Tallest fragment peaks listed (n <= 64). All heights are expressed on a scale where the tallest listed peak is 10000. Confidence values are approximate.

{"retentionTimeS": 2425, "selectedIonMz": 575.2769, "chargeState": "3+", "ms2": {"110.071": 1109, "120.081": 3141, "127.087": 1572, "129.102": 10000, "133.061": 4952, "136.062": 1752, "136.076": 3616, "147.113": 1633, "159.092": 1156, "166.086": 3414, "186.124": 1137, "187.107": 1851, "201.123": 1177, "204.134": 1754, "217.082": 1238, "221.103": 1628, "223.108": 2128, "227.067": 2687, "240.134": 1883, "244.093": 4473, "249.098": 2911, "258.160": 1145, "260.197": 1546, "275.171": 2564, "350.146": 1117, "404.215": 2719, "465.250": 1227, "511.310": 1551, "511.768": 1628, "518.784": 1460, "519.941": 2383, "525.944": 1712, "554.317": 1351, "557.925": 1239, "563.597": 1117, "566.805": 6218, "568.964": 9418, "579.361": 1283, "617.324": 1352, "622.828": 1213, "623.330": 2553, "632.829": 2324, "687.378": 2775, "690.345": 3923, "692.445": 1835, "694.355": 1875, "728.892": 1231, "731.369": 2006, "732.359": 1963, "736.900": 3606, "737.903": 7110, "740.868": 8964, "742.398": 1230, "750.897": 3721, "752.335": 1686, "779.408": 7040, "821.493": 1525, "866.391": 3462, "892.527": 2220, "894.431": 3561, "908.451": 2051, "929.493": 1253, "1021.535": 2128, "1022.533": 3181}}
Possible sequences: {"DQTDLEKYNNVEAGK": "high"}
Molecular formula: C72H114N20O29
Calculated monoisotopic mass: 1722.8061 Da
Explained intensity: 37%
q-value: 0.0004
Taxon: Homo sapiens
Precursor neutral mass: 1722.809 Da
Stretches of unproven order: D1-Q2, L5-E6, N10-V11
Fragment assignments: 129.102 y1-H2O, 136.076 Imm-Y, 147.113 y1, 186.124 y2-H2O, 187.107 y2-NH3, 204.134 y2, 227.067 b2-NH3, 244.093 b2, 275.171 y3, 404.215 y4, 511.768 y9++, 617.324 y6, 632.829 y11++, 690.345 y12++, 731.369 y7, 732.359 y13-NH3++, 740.868 y13++, 752.335 b13-NH3++, 894.431 y8, 1022.533 y9

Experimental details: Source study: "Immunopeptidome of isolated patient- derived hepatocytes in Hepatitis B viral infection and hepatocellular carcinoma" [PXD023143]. The sample originates from Homo sapiens. Which protease was used? None; the peptides were measured undigested. Spectra were recorded on Orbitrap Fusion Lumos using HCD fragmentation.